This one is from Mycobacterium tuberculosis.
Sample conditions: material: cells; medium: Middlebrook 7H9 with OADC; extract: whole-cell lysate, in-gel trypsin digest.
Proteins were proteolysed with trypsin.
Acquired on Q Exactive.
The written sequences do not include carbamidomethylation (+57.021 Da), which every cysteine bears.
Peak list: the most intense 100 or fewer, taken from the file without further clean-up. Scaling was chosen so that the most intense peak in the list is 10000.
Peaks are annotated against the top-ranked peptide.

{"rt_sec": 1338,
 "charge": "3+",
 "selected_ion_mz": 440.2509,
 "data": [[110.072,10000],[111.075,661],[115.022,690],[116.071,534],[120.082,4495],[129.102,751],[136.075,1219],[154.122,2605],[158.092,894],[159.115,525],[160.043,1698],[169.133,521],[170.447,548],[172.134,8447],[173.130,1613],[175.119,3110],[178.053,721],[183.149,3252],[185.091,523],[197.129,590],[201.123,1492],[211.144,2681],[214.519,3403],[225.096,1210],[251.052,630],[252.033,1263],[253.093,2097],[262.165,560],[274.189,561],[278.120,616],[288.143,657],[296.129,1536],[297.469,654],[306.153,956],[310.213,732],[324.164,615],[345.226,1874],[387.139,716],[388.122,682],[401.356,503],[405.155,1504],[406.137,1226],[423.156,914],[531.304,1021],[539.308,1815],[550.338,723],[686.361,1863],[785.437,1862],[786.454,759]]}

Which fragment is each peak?
175.119 y1
274.189 y2
345.226 y3
539.308 y5
686.361 y6
785.437 y7
324.164 b3
158.092 y1-NH3
306.153 b3-H2O
159.115 a2
310.213 internal PIV
110.072 immonium H
120.082 immonium F
111.075 immonium H 13C

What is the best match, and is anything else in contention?
VSHPIVFGHAVR, 0.99

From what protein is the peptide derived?
Isocitrate dehydrogenase [NADP] 2 (icd-2, O53611), residues 263 to 274.

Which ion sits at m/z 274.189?
The signal at m/z 274.189 is annotated y2: the last 2 residues (VR), charge 1+.

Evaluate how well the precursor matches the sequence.
Theory gives m/z 440.2508; the error is then +0.2 ppm.